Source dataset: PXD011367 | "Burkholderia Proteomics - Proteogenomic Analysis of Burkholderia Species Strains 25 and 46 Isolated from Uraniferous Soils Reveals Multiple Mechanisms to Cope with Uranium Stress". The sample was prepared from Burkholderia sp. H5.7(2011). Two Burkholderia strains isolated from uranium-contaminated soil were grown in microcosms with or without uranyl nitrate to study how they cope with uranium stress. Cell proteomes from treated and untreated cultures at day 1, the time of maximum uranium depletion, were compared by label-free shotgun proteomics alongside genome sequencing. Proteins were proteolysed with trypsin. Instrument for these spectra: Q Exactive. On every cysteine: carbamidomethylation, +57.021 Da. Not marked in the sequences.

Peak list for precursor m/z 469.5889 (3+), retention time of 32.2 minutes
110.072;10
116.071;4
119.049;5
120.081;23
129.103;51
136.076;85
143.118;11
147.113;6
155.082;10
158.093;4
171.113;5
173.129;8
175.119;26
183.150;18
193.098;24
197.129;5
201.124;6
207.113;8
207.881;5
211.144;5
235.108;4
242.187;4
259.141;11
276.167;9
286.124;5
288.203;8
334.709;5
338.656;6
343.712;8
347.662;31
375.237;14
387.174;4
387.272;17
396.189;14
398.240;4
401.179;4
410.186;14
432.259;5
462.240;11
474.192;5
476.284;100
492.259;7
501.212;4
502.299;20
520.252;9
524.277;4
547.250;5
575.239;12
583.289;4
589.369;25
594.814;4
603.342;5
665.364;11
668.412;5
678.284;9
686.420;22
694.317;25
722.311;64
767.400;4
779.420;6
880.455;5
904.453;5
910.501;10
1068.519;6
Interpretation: LKPGMTNYDVLR
Probability correct: 0.99
Not ruled out: none
Mods: none | Calculated monoisotopic mass: 1405.7388 Da | Bond coverage: 8 of 11 | Precursor neutral mass: 1405.745 Da | Order taken from the database: L1-K2, G4-M5, T6-N7
Explained peaks: 175.12: y(1); 288.20: y(2); 387.27: y(3); 502.30: y(4); 665.36: y(5); 880.46: y(7); 1068.52: y(9); 583.29: y(10) 2+; 242.19: b(2); 158.09: y(1)-NH3; 286.12: internal PGM; 501.21: internal PGMTN; 136.08: immonium Y
Probably mixed in: SDDRTFPITVTR [z=3] - 276.17: y(2); 375.24: y(3); 474.19: b(4); 476.28: y(4); 589.37: y(5); 686.42: y(6); 722.31: b(6)